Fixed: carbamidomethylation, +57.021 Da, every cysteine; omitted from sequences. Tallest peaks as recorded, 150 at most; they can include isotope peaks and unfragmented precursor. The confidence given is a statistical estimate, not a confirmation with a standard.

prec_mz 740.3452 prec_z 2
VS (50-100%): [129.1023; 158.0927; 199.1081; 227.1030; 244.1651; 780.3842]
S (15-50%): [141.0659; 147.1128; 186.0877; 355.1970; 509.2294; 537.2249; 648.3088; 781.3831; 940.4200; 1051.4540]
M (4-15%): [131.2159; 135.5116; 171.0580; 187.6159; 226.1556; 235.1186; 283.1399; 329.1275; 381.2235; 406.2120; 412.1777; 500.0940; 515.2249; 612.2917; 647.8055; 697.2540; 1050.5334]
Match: NAPEKCPACAHPK
Match confidence: 99%
PTMs: only the fixed ones | Monoisotopic mass: 1478.6759 Da | Explained intensity: 82% | Cleavages seen: 9 of 12 | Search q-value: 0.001 | Protein: Rubrerythrin (TDE_0434, Q73QK9) | Taxon: Treponema denticola | Measured neutral mass: 1478.676 Da | Residues the ladder does not order: N1-A2, P7-A8, C9-A10
Ion assignments: y(2) at 244.17, y(7) at 780.38, y(1)-H2O at 129.10, a(2) at 158.09, internal PE at 227.10, internal PE-CO at 199.11, internal PACAH at 537.22, y(7) 13C at 781.38, y(8) at 940.42, internal PEK at 355.20, y(1) at 147.11, b(2) at 186.09, y(2)-H2O at 226.16, internal PEKC at 515.22, y(5) at 612.29, internal CPA at 329.13, b(3) at 283.14, y(3) at 381.22, b(4) at 412.18, internal HP at 235.12, y(11)²⁺ at 647.81

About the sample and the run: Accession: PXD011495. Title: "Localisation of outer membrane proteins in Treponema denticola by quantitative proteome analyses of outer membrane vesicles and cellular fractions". The analysed material came from Treponema denticola ATCC 35405. Sample details: strain: ATCC 35405. The protease used was trypsin. Analysis was carried out on Q Exactive.